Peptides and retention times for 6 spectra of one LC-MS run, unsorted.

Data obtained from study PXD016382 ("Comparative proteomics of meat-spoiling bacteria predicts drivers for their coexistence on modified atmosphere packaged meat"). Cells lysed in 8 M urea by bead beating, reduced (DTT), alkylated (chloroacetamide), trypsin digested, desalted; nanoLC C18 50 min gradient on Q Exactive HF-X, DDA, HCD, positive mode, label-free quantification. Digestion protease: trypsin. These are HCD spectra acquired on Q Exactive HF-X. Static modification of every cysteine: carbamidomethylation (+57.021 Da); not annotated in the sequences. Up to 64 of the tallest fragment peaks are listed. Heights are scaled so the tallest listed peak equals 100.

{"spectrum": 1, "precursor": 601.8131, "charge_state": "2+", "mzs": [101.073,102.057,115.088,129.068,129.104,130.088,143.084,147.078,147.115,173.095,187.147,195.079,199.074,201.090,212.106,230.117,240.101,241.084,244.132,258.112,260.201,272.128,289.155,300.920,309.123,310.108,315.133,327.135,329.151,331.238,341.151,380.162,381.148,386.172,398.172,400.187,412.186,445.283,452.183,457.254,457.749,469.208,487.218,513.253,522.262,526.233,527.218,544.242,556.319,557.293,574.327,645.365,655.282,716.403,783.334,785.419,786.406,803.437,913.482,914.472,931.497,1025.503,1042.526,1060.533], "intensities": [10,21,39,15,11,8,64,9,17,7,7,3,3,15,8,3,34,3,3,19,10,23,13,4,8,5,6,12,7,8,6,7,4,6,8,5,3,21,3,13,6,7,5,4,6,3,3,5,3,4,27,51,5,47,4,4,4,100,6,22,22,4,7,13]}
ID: AAEQSAAENALK (99%)
Ion assignments:
101.073  Q immonium
102.057  E immonium
115.088  a2
129.104  y1-H2O
130.088  y1-NH3
143.084  b2
147.115  y1
173.095  int(AE-CO)
201.090  int(AE)
212.106  int(SAA-H2O)
230.117  int(SAA)
240.101  int(EQ-H2O)
244.132  a3
258.112  int(EQ)
260.201  y2
272.128  b3
315.133  int(AEN)
329.151  int(AEQ)
331.238  y3
386.172  int(AAEN)
400.187  b4
445.283  y4
469.208  b5-H2O
487.218  b5
522.262  y10-NH3++
556.319  y5-H2O
574.327  y5
645.365  y6
716.403  y7
785.419  y8-H2O
786.406  y8-NH3
803.437  y8
913.482  y9-H2O
914.472  y9-NH3
931.497  y9
1042.526  y10-H2O
1060.533  y10
RT (min): 30.7

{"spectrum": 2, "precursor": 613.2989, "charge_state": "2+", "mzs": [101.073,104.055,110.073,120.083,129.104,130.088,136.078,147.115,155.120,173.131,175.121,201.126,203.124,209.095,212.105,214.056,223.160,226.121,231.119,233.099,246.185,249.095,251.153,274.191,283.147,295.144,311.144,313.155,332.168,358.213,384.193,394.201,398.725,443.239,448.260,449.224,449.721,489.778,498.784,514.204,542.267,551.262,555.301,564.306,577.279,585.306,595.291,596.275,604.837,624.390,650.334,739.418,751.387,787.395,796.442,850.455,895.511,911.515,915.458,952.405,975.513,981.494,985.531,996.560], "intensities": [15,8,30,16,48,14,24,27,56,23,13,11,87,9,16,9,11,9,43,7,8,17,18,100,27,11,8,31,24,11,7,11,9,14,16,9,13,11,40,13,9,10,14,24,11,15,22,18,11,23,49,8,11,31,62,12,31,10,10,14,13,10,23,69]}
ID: FYQHGGFDVR (99%)
Ion assignments:
101.073  Q immonium
110.073  H immonium
120.083  F immonium
136.078  Y immonium
175.121  y1
274.191  y2
283.147  a2
311.144  b2
394.201  y7++
449.224  y8-H2O++
449.721  y8-NH3++
650.334  y6
787.395  y7
915.458  y8
952.405  b8
Another precursor seems to contribute: VMTVGDHQLVK (2+), giving y1 147.115, b2 231.119, y2 246.185, b3 332.168, y5 624.390, y6 739.418, y7 796.442, y8 895.511, b9 981.494, y9 996.560
RT (min): 35.2

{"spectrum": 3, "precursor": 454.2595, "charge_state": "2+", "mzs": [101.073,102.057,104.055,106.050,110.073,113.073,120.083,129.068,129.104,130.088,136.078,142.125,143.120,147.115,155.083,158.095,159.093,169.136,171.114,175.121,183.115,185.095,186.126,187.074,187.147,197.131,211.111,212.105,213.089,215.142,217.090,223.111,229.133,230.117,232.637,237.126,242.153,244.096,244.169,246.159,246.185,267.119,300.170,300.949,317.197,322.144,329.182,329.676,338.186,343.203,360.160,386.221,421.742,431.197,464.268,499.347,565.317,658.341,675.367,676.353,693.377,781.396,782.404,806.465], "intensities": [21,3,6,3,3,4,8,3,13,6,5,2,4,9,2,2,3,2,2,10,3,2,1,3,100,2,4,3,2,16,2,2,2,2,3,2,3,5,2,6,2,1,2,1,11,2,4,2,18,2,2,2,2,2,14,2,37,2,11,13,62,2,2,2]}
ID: TLQTFAAR (99%)
Ion assignments:
101.073  Q immonium
120.083  F immonium
158.095  y1-NH3
175.121  y1
187.147  a2
197.131  b2-H2O
212.105  int(QT-H2O)
215.142  b2
229.133  y2-NH3
230.117  int(QT)
232.637  y4++
242.153  int(LQ)
246.159  y2
300.170  y3-NH3
317.197  y3
338.186  y6-H2O++
343.203  b3
464.268  y4
565.317  y5
675.367  y6-H2O
676.353  y6-NH3
693.377  y6
806.465  y7
RT (min): 34.9

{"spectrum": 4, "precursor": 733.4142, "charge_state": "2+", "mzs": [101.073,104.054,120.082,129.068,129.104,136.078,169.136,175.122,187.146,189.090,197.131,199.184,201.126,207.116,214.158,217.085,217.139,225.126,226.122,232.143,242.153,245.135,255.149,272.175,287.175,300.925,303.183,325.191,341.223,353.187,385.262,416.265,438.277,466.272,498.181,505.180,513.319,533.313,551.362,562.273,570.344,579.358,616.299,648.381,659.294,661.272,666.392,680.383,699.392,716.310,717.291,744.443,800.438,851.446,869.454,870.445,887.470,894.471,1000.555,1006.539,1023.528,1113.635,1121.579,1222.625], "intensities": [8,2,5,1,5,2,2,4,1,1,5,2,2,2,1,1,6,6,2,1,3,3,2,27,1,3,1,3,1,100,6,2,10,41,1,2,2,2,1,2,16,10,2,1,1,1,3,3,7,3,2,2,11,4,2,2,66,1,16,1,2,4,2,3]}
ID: [-17.0265]-QIQLISTEGQIPR (99%)
Ion assignments:
101.073  Q immonium
175.122  y1
189.090  int(ST)
197.131  a2
201.126  int(IS)
207.116  b2-H2O
214.158  int(IQ-CO)
225.126  b2
242.153  int(IQ)
255.149  y2-NH3
272.175  y2
325.191  a3
353.187  b3
385.262  y3
438.277  a4
466.272  b4
513.319  y4
551.362  a5
570.344  y5
579.358  b5
648.381  b6-H2O
666.392  b6
699.392  y6
800.438  y7
869.454  y8-H2O
870.445  y8-NH3
887.470  y8
1000.555  y9
1113.635  y10
RT (min): 56.9

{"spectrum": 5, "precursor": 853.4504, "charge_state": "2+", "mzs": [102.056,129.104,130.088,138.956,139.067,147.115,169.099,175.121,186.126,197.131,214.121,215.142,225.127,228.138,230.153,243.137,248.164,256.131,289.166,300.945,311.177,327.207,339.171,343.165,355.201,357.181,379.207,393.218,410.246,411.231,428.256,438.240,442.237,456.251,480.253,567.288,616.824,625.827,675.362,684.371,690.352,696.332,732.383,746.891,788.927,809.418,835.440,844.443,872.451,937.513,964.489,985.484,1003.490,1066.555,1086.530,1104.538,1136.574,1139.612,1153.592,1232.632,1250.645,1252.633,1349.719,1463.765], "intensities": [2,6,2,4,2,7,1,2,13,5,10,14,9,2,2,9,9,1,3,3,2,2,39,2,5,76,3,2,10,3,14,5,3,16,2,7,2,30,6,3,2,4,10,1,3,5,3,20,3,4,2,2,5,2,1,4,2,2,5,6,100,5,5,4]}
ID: EINVPSEKLESTMTK (99%)
Ion assignments:
102.056  a1
129.104  y1-H2O
130.088  y1-NH3
147.115  y1
186.126  int(NV-CO)
197.131  int(VP)
214.121  int(NV)
215.142  a2
225.127  b2-H2O
228.138  int(IN)
230.153  y2-H2O
243.137  b2
248.164  y2
311.177  int(NVP)
327.207  int(INV)
339.171  b3-H2O
357.181  b3
379.207  y3
428.256  a4
438.240  b4-H2O
442.237  int(PSEK)
456.251  b4
480.253  y4
567.288  y5
616.824  y11-H2O++
625.827  y11++
675.362  y12++
696.332  y6
732.383  y13++
788.927  y14++
809.418  y7
844.443  precursor-H2O++
937.513  y8
1066.555  y9
1136.574  y10-NH3
1139.612  b10
1153.592  y10
1232.632  y11-H2O
1250.645  y11
1349.719  y12
1463.765  y13
RT (min): 40.4

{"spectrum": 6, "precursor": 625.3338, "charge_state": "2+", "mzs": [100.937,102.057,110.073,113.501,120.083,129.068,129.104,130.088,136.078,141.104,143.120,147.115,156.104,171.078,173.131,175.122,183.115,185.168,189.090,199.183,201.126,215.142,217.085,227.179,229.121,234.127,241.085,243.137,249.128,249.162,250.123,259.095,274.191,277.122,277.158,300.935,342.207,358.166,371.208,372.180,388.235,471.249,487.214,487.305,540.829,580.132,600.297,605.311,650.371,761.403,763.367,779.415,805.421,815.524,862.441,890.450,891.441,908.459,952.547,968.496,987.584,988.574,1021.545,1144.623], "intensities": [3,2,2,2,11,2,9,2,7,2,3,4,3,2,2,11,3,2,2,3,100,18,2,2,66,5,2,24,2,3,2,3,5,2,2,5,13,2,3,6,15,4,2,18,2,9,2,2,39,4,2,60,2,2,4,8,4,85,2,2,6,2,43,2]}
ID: DIIEEYVNVR (99%)
Ion assignments:
102.057  E immonium
136.078  Y immonium
175.122  y1
199.183  int(II-CO)
201.126  a2
215.142  int(IE-CO)
227.179  int(II)
229.121  b2
241.085  int(EE-H2O)
243.137  int(IE)
259.095  int(EE)
274.191  y2
342.207  b3
371.208  y3-NH3
372.180  int(IEE)
388.235  y3
471.249  b4
487.305  y4
600.297  b5
650.371  y5
761.403  y6-H2O
763.367  b6
779.415  y6
890.450  y7-H2O
891.441  y7-NH3
908.459  y7
1021.545  y8
RT (min): 51.6